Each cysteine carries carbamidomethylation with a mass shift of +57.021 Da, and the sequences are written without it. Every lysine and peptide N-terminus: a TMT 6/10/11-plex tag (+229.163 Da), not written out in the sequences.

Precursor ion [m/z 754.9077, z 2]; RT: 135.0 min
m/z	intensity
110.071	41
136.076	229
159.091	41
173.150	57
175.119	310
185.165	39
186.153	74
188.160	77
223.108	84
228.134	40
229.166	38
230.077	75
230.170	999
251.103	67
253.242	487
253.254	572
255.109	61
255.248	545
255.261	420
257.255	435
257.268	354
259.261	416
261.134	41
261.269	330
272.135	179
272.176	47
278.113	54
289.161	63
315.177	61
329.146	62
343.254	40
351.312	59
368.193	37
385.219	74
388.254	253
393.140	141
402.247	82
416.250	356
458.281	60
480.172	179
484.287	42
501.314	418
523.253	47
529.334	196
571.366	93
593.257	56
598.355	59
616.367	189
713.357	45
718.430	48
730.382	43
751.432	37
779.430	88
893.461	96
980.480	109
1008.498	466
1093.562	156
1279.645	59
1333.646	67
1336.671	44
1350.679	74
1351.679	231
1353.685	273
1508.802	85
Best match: WISYNDVLNR (confidence 0.99)
Molecular formula: C66[13C]4H106N17[15N]O19 | Share of listed intensity explained: 46% | Bonds covered: 8 of 9 | Protein's organism: Mytilus galloprovincialis | Precursor neutral mass: 1507.801 Da
Marked peaks: 136.076 immonium Y; 159.091 immonium W; 175.119 y1; 230.170 tag ion; 272.135 y2-17; 289.161 y2; 329.146 internal NDV; 385.219 y3-17; 388.254 a1; 393.140 internal YND; 402.247 y3; 416.250 b1; 480.172 internal SYND; 484.287 y4-17; 501.314 y4; 529.334 b2; 598.355 b3-18; 616.367 b3; 713.357 y6-17; 730.382 y6; 751.432 a4; 779.430 b4; 980.480 y8; 1008.498 b6; 1093.562 y9; 1508.802 p

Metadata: This one is from Mytilus galloprovincialis. Experimental condition: material: oocytes; multiplexed conditions: seawater control, DMSO 1.5 M, ethylene glycol 1.5 M, each cryoprotectant with flash freezing or monitored slow freezing; fraction: 6. Proteins were proteolysed with trypsin. Note that the instrument was LTQ Orbitrap Elite.